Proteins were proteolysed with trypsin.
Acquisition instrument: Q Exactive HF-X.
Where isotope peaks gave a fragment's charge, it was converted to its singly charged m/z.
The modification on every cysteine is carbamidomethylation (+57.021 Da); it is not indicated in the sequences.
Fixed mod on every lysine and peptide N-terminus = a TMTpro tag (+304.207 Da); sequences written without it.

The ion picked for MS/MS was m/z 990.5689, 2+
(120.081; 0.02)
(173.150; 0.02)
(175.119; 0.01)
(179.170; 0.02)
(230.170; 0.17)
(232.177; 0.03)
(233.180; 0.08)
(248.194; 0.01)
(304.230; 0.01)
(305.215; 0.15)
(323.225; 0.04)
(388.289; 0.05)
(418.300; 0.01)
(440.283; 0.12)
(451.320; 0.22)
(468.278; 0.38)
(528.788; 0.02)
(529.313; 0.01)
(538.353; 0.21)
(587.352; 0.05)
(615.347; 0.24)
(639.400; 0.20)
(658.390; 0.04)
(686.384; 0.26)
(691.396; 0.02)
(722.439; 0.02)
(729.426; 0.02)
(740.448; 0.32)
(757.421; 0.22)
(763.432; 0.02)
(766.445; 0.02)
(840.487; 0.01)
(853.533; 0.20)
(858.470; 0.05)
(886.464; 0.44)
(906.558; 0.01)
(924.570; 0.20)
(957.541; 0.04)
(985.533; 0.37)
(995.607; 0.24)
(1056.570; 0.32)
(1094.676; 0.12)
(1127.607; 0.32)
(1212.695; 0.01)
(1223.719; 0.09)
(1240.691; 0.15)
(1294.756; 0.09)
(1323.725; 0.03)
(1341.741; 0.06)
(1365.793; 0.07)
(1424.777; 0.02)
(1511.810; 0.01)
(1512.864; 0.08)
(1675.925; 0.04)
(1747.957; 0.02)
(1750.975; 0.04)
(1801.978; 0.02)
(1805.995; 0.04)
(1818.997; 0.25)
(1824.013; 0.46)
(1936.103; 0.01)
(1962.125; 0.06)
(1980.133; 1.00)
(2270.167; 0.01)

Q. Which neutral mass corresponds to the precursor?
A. Computed: 1979.123 Da. Method: (m/z − 1.00728) × 2.

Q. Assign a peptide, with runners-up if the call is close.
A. YFAAEVAALTTSK - near certain

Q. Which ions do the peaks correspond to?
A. 120.081 immonium F; 305.215 whole tag; 440.283 a1; 451.320 y1; 468.278 b1; 538.353 y2; 587.352 a2; 615.347 b2; 639.400 y3; 658.390 a3; 686.384 b3; 722.439 y4-H2O; 729.426 a4; 740.448 y4; 757.421 b4; 853.533 y5; 858.470 a5; 886.464 b5; 906.558 y6-H2O; 924.570 y6; 957.541 a6; 985.533 b6; 995.607 y7; 1056.570 b7; 1094.676 y8; 1127.607 b8; 1212.695 a9; 1223.719 y9; 1240.691 b9; 1294.756 y10; 1323.725 b10-H2O; 1341.741 b10; 1365.793 y11; 1424.777 b11-H2O; 1511.810 b12-H2O; 1512.864 y12; 1980.133 parent